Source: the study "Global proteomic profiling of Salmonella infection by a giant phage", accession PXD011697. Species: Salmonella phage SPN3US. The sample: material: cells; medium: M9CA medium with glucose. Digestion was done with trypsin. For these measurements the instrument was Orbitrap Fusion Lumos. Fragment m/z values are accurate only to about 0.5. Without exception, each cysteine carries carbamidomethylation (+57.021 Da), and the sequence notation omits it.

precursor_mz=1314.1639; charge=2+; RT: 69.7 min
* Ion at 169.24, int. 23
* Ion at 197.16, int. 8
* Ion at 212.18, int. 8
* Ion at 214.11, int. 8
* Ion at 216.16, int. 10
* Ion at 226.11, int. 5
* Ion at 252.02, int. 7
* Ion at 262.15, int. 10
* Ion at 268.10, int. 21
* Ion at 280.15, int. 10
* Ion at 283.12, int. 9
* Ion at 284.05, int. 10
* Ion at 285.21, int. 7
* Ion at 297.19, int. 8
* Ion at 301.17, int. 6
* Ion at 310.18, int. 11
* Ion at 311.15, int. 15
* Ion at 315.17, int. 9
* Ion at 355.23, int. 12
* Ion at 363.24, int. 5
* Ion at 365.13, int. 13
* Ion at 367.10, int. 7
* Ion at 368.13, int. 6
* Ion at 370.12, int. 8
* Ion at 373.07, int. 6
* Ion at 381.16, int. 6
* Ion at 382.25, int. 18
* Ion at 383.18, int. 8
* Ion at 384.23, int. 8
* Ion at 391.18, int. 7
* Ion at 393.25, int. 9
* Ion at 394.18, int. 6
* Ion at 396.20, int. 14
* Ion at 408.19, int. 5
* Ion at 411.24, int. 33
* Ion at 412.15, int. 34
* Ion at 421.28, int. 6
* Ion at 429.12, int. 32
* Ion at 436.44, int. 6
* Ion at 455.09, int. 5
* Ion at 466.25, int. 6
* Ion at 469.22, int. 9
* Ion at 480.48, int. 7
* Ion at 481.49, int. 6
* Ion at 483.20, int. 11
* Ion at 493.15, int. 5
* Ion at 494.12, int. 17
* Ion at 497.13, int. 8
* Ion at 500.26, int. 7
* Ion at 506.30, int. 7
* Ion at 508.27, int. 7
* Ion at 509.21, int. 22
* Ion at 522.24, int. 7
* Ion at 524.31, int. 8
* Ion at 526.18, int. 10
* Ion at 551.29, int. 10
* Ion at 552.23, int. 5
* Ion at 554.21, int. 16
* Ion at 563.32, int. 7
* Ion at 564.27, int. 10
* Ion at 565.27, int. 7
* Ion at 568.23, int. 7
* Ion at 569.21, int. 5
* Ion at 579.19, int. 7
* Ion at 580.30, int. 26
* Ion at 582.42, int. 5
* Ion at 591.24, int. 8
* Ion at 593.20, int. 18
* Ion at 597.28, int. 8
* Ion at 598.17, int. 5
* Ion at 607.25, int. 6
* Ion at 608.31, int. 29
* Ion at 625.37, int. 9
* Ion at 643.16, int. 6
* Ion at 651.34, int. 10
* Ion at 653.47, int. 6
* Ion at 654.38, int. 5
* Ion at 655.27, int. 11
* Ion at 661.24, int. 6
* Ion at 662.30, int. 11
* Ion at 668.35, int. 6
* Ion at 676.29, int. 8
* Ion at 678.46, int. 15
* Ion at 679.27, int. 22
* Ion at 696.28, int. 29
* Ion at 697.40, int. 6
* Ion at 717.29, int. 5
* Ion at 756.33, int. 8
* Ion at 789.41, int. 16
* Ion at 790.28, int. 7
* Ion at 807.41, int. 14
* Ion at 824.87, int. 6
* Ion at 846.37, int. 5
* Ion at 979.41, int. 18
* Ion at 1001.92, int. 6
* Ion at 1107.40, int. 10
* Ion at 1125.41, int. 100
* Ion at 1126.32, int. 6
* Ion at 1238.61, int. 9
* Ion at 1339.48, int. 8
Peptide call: QSVNPVAPGEPIVTLPGNTTTYEDK [0.99]
Modifications: none
Elemental formula: C115H183N29O41
Theoretical neutral mass: 2626.3126 Da
Precursor error: +0.2 ppm
Taxon: Salmonella phage
Fragment matches:
m/z 262.15: y2
m/z 391.18: y3
m/z 554.21: y4
m/z 655.27: y5
m/z 756.33: y6
m/z 1125.41: y10
m/z 1238.61: y11
m/z 1339.48: y12
m/z 824.87: y15++
m/z 1001.92: y19++
m/z 216.16: b2
m/z 315.17: b3
m/z 429.12: b4
m/z 526.18: b5
m/z 625.37: b6
m/z 696.28: b7
m/z 979.41: b10
m/z 373.07: y3-H2O
m/z 1107.40: y10-H2O
m/z 297.19: b3-H2O
m/z 411.24: b4-H2O
m/z 412.15: b4-NH3
m/z 508.27: b5-H2O
m/z 509.21: b5-NH3
m/z 607.25: b6-H2O
m/z 608.31: b6-NH3
m/z 679.27: b7-NH3
m/z 597.28: a6
m/z 668.35: a7
m/z 697.40: b7 isotope
m/z 1126.32: y10 isotope